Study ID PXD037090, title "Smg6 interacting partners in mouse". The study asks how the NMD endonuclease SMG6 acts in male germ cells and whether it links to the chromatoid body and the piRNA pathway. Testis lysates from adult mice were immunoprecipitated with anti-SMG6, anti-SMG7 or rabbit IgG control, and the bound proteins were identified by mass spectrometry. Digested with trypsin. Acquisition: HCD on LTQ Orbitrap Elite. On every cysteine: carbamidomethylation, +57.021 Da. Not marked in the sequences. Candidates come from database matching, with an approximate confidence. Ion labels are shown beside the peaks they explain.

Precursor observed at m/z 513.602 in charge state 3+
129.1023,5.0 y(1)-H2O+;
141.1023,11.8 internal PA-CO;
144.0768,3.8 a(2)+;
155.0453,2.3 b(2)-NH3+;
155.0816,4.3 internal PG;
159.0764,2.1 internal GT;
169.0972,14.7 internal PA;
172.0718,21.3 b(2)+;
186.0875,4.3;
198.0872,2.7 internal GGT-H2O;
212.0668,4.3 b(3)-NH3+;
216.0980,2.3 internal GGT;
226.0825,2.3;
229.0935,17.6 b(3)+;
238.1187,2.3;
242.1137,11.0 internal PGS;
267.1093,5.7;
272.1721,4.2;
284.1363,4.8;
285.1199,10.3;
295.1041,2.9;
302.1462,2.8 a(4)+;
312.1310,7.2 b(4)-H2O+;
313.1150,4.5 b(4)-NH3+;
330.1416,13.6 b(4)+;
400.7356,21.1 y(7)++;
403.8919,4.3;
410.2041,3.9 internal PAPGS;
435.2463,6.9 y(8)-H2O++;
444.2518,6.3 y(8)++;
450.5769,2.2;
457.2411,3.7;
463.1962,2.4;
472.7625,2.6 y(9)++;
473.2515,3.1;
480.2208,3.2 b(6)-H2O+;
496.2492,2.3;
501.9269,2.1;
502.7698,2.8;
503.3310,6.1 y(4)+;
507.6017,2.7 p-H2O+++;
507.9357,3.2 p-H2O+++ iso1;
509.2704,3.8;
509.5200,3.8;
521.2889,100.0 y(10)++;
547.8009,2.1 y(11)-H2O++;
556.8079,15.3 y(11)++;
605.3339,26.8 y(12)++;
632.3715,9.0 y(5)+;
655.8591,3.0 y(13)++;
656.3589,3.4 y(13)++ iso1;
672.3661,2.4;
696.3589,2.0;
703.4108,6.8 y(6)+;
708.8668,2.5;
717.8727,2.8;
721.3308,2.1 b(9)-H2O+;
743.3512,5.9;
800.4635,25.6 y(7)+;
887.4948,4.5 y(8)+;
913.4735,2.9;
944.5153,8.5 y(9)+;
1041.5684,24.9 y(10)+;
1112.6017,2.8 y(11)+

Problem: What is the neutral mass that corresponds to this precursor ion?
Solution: Neutral mass = 3 × (m/z − 1.00728) = 1537.784 Da.

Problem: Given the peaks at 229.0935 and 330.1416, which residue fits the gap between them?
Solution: The gap is 101.0481, which matches threonine (T), residue mass 101.0477.

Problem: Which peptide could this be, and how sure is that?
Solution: NGGTPAPGSPAESLRK, 99%

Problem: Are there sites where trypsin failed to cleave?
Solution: 1 altogether: after R15.

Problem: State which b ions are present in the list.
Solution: b2, b3 and b4.